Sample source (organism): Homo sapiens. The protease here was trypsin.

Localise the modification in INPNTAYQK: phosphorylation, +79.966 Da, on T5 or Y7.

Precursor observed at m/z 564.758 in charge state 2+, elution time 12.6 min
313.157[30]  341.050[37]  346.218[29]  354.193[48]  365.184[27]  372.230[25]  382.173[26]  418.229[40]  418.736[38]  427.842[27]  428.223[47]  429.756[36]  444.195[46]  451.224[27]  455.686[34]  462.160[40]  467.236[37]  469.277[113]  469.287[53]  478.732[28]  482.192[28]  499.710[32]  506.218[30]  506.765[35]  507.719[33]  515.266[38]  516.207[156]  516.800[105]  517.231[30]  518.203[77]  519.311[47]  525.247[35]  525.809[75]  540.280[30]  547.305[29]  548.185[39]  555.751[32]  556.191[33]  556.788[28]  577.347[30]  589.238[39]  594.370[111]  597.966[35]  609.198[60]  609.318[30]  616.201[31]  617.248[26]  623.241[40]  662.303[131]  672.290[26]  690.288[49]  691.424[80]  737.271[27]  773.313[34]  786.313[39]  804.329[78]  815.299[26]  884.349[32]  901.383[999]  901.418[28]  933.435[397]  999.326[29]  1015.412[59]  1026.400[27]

On the basis of y3+ at 518.203, b5+ at 540.280 and y4+ at 589.238, the site that fits is Y7, not T5. The modification is on Y7: INPNTAY(+79.97)QK.

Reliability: 99%
Marked peaks:
mz,ion
901.383,y7+
804.329,y6+
518.203,y3+
1015.412,y8+
690.288,y5+
786.313,y6-H2O+
589.238,y4+
499.710,y8-NH3++
555.751,precursor-H2O++
884.349,y7-NH3+
540.280,b5+